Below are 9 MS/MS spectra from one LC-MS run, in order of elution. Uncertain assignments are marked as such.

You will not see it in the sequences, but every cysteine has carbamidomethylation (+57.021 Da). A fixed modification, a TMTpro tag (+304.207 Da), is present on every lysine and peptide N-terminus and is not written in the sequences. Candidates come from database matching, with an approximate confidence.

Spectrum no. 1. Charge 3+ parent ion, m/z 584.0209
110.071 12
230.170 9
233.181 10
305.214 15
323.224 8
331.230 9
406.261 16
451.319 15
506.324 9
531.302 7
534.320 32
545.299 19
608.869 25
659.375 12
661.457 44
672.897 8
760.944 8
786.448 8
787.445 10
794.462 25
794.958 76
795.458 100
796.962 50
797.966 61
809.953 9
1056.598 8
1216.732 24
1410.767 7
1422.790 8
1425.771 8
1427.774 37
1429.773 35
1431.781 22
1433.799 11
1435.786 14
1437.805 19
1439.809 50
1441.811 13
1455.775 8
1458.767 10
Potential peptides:
- TQPSSQRPLK (0.90)
Chemical formula: C64[13C]14H134N18[15N]4O22; Mass error: +0.8 ppm; Explained intensity: 25%; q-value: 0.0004; Neutral mass: 1749.041 Da
Fragment ions: 305.214 intact tag, 331.230 y3++, 406.261 b1, 451.319 y1, 506.324 a2, 534.320 b2, 545.299 b7++, 608.869 y8++, 661.457 y3, 672.897 y9++, 1216.732 y8

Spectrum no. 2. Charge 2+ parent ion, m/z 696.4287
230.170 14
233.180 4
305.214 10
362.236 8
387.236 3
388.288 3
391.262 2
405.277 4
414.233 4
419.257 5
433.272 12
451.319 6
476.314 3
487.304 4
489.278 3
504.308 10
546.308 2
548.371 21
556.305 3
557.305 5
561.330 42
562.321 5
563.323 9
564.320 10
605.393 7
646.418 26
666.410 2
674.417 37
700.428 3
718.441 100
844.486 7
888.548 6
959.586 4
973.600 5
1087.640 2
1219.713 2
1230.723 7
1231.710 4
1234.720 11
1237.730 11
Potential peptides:
- GAPGVTGPK (0.98)
Chemical formula: C50[13C]14H108N12[15N]4O17; Mass error: -0.1 ppm; Explained intensity: 19%; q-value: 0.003; Neutral mass: 1390.843 Da
Fragment ions: 305.214 intact tag, 362.236 b1, 405.277 a2, 433.272 b2, 451.319 y1, 548.371 y2, 605.393 y3, 844.486 b7, 959.586 y7

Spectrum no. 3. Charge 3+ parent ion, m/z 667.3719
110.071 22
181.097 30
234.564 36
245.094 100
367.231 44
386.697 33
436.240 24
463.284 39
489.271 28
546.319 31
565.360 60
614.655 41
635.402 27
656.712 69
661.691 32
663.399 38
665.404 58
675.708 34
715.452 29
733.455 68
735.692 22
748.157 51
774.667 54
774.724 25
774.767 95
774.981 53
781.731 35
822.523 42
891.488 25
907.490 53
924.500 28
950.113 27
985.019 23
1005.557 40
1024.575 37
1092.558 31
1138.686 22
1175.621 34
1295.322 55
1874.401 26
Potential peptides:
- SATVSSSVPM[+15.9949]PAGGK (0.90)
Chemical formula: C73[13C]14H148N18[15N]4O28S; Mass error: +1.7 ppm; Explained intensity: 27%; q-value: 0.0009; Neutral mass: 1999.094 Da
Fragment ions: 367.231 y5++, 463.284 b2, 489.271 y7++, 546.319 b3-H2O, 565.360 y3, 635.402 a4, 661.691 parent-NH3+++, 663.399 b4, 733.455 y5, 924.500 b7, 1005.557 b8-H2O

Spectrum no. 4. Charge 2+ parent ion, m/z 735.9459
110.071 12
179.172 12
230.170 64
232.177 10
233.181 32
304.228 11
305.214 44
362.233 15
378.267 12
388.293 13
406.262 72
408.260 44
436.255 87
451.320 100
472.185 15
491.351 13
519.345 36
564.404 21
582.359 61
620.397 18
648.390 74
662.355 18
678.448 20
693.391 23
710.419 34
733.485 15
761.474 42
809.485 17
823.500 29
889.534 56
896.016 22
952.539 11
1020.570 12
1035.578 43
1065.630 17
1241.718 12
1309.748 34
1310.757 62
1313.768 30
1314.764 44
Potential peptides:
- TIELQMK (0.50)
- TLEIQMK (0.50)
Neutral mass: 1469.877 Da
Fragment ions under the best match: 305.214 intact tag, 378.267 a1, 406.262 b1, 451.320 y1, 491.351 a2, 519.345 b2, 582.359 y2, 620.397 a3, 648.390 b3, 693.391 y3-NH3, 710.419 y3, 761.474 b4, 823.500 y4, 889.534 b5, 952.539 y5, 1020.570 b6, 1065.630 y6
Probably mixed in: MPEMNIK (2+, m/z 735.92): 564.404 y2, 662.355 b3, 678.448 y3, 809.485 y4, 1035.578 y6

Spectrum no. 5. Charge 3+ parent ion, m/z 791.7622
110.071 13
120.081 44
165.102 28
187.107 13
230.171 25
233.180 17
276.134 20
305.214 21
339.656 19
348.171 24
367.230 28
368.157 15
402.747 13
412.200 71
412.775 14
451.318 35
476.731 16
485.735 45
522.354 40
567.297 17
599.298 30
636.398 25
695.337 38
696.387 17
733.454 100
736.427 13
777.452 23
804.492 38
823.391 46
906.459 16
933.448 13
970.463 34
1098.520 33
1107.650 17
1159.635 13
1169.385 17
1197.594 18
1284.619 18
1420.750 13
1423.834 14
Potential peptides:
- NM[+15.9949]EQFQVSVSVAPNAK (0.99)
Chemical formula: C91[13C]14H171N23[15N]4O32S; Mass error: -0.3 ppm; Explained intensity: 55%; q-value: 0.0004; Neutral mass: 2372.265 Da
Fragment ions: 120.081 Imm-F, 187.107 int. VS, 276.134 int. QF, 305.214 intact tag, 367.230 y4++, 402.747 y5++, 451.318 y1, 522.354 y2, 636.398 y3, 695.337 b3, 733.454 y4, 804.492 y5, 823.391 b4, 906.459 b5-CH4SO, 970.463 b5, 1098.520 b6, 1197.594 b7, 1284.619 b8

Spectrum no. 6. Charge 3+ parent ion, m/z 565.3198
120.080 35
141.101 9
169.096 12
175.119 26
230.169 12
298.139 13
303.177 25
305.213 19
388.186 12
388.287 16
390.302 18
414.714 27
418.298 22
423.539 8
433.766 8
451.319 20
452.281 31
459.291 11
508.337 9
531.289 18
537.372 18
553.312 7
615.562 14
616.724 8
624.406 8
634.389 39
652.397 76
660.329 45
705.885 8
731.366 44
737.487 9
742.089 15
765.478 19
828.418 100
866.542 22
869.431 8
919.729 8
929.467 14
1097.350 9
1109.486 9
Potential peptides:
- LFSLTPAEVEQR (0.99)
Chemical formula: C70[13C]7H125N17[15N]2O23; Mass error: +0.3 ppm; Explained intensity: 72%; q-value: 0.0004; Neutral mass: 1692.938 Da
Fragment ions: 120.080 Imm-F, 141.101 int. PA-CO, 169.096 int. PA, 175.119 y1, 298.139 int. PAE, 303.177 y2, 305.213 intact tag, 390.302 a1, 414.714 y7++, 418.298 b1, 531.289 y4, 537.372 a2, 624.406 a3, 634.389 b3-H2O, 652.397 b3, 660.329 y5, 731.366 y6, 737.487 a4, 765.478 b4, 828.418 y7, 929.467 y8

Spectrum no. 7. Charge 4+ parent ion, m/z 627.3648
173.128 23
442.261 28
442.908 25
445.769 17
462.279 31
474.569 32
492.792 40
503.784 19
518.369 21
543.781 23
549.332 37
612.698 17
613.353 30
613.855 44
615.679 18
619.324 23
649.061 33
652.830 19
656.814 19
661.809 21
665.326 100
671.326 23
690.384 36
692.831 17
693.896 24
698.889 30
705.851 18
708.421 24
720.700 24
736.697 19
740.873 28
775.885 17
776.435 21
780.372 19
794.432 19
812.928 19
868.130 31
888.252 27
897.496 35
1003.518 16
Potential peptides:
- LHTLSQIETSIATVQEK (0.90)
Chemical formula: C98[13C]14H190N24[15N]4O35; Mass error: +0.1 ppm; Explained intensity: 18%; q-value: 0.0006; Neutral mass: 2505.430 Da
Fragment ions: 445.769 y5-H2O++, 492.792 b6++, 549.332 b7++, 613.855 b8++, 698.889 b10-H2O++, 708.421 y3

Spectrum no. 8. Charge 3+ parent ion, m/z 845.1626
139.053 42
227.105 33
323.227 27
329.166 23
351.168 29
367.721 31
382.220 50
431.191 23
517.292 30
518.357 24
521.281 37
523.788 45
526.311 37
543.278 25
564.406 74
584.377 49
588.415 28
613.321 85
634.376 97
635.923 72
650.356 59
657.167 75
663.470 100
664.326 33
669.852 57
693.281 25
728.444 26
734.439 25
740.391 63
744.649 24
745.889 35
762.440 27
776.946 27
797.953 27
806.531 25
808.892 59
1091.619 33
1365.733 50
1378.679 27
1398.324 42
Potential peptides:
- TLDQISDADNIPGLLVLK (0.90)
Chemical formula: C101[13C]14H195N23[15N]4O35; Mass error: -0.0 ppm; Explained intensity: 23%; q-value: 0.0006; Neutral mass: 2532.466 Da
Fragment ions: 564.406 y2, 634.376 b3, 635.923 y9++, 663.470 y3, 734.439 a4, 762.440 b4

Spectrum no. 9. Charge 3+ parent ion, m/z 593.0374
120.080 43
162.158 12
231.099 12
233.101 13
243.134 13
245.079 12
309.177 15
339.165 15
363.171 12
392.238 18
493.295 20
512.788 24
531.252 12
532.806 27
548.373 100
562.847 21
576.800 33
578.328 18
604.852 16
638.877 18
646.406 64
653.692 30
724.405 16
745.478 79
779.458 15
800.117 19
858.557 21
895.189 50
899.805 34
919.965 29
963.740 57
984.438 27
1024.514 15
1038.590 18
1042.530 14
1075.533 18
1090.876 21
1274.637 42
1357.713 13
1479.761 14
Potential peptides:
- ILDVLEEIPK (0.90)
Chemical formula: C70[13C]14H143N13[15N]4O23; Mass error: +0.6 ppm; Explained intensity: 25%; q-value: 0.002; Neutral mass: 1776.090 Da
Fragment ions: 548.373 y2, 646.406 b3, 745.478 b4, 858.557 b5

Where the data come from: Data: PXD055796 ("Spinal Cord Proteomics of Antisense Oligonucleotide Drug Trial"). This sample is of Homo sapiens origin. Sample details: run type: fraction series; material: spinal cord tissue; extract: high-pH reversed-phase peptide fraction; fraction: 05. The digestion used trypsin. MS instrument: Orbitrap Astral | fragmentation: HCD.